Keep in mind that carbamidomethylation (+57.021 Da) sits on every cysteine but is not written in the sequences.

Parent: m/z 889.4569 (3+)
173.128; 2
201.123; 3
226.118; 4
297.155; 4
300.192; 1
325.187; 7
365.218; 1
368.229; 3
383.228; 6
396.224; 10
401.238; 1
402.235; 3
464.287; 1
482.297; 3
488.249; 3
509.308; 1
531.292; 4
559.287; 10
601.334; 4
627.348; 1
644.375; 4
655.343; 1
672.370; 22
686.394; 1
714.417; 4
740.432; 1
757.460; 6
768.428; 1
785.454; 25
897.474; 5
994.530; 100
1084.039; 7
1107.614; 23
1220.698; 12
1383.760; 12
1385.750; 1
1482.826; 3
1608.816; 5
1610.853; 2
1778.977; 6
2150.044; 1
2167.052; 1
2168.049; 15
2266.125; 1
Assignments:
* 1084.039 = y20^2
* 383.228 = b4-H2O
* 1608.816 = y15
* 297.155 = y6-NH3^2
* 482.297 = b5-H2O
* 201.123 = b2
* 402.235 = y4
* 173.128 = a2
* 2150.044 = y20-NH3
* 401.238 = b4
* 2266.125 = y21
* 300.192 = b3
* 2167.052 = y20
Putative IDs:
- SLVTVPSSTWPSQTVICNVAHPASK [probable, 90%]
Modifications: only the fixed ones
Molecular formula: C117H188N32O37S
Calculated mass: 2665.3534 Da
Mass error: -1.7 ppm
Explained intensity: 12%
Observed mass: 2665.349 Da
Specificity: one end was not made by the enzyme
Order not fixed by the main ion series: S1-L2, P6-W10, P11-H21, P22-K25

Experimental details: The sample is from Homo sapiens. Sample conditions: strain: HEK293T; material: cell lysate immunoprecipitate; genotype: overexpression of tagged ZMYND8, ubiquitin and SPOP. Proteins were cut into peptides with trypsin. Instrument: LTQ Orbitrap Elite. Note that fragments of known charge are reported as if singly charged.